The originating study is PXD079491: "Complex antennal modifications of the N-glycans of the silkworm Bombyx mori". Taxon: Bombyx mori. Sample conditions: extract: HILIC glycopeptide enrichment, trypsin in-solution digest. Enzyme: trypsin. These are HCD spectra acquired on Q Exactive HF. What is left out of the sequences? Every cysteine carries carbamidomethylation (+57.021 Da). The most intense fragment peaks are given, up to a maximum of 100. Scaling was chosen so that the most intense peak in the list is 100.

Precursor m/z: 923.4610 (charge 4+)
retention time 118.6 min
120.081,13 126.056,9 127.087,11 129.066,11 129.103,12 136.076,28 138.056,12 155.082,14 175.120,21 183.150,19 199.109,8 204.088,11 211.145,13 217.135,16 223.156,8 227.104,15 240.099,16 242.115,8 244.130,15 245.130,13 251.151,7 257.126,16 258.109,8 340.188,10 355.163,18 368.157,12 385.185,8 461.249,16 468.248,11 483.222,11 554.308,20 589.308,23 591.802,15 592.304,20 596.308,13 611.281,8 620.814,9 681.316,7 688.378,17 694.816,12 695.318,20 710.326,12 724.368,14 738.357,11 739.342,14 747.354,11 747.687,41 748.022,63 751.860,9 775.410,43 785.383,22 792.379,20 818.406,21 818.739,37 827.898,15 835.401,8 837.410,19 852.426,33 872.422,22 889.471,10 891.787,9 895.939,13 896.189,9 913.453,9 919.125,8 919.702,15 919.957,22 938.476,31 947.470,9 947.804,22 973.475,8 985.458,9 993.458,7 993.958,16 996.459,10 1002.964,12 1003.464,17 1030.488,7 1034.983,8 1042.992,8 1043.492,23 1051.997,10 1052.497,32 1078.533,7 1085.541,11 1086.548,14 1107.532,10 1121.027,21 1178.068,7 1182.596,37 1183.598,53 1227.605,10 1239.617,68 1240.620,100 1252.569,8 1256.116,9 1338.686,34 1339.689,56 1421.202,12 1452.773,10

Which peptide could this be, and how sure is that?
1. LPEQQQQPGSQGQEHETTVHIVGPFYSVQSAQR - 99%

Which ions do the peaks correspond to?
120.081,immonium F
136.076,immonium Y
175.120,y1
183.150,a2
211.145,b2
242.115,internal PGS
340.188,b3
355.163,internal PEQ
368.157,internal HET
385.185,internal QQQ
461.249,y4
468.248,b4
483.222,internal PEQQ
589.308,y5
591.802,y10(2+)
592.304,y10(2+) isotope
596.308,b5
611.281,internal PEQQQ
688.378,y6
724.368,b6
739.342,internal PEQQQQ
747.354,b20(3+)
775.410,y7
835.401,b7-NH3
852.426,b7
938.476,y8
993.458,b18-H2O(2+)
993.958,b18-H2O(2+) isotope
1042.992,b19-H2O(2+)
1043.492,b19-NH3(2+)
1051.997,b19(2+)
1085.541,y9
1086.548,y9 isotope
1182.596,y10
1183.598,y10 isotope
1239.617,y11
1240.620,y11 isotope
1338.686,y12

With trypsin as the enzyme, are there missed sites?
Missed cleavages: none.

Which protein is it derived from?
RRM domain-containing protein (A0A8R2HN38), residues 558 to 590; number of other genes with the same peptide: 6.